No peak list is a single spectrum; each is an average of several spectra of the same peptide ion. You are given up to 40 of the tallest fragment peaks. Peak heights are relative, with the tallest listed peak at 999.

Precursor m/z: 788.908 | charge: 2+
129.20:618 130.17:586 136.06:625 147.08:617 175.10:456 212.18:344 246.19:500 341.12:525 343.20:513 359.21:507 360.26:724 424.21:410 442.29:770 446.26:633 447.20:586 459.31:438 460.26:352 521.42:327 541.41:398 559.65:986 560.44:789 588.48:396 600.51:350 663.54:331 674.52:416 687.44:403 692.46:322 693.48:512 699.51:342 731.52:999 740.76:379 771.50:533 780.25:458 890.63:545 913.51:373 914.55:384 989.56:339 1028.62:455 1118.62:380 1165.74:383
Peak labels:
147.08	y1 +K
246.19	y2 +V
360.26	y3 +N
459.31	y4 +V
588.48	y5 +E
687.44	y6 +V
914.55	y8 +QV
1028.62	y9 +N
1165.74	y10 +H
212.18	b2 +PN
341.12	b3 +E
989.56	b9
1118.62	b10 +E
780.25	prec-H2O++
Proposed sequence: PNEAHNQVVEVNVK
Certainty: almost certain
PTMs: none
Calculated mass: 1575.8005 Da
Intensity explained: 32%
Cleavages seen: 11 of 13

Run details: Species sampled: Zea mays. MS2 fragmentation method: HCD. Fragments were measured at unit resolution, so match them within 0.5 m/z.